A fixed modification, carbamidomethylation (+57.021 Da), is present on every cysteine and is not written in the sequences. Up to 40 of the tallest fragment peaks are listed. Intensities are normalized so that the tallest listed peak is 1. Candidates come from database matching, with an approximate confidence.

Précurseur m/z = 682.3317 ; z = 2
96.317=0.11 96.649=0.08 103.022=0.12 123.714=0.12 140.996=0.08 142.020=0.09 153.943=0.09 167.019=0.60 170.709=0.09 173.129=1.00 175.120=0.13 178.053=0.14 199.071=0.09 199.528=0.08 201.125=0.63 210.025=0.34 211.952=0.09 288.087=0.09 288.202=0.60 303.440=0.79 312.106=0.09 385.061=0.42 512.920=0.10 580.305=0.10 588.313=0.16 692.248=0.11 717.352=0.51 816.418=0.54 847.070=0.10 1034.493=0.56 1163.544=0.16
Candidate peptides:
1) SLESMVENADIR, 0.99
Modifications: none
Calculated mass: 1362.6449 Da
Error: +2.9 ppm
Backbone bonds with an ion: 7 of 11
Measured neutral mass: 1362.649 Da
Residues the ladder does not order: S1-L2, S4-M5, N8-D10
Annotated peaks: 173.129: a2 | 175.120: y1 | 201.125: b2 | 288.202: y2 | 588.313: y5 | 717.352: y6 | 816.418: y7 | 1034.493: y9 | 1163.544: y10

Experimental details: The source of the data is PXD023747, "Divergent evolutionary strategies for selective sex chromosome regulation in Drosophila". The biological material was derived from Drosophila virilis. Experimental condition: treatment: FLAG pull-down of MSL2vir-FLAG; extract: anti-FLAG affinity purification, on-bead tryptic digest. For digestion, trypsin was used. Instrument: Q Exactive HF, HCD.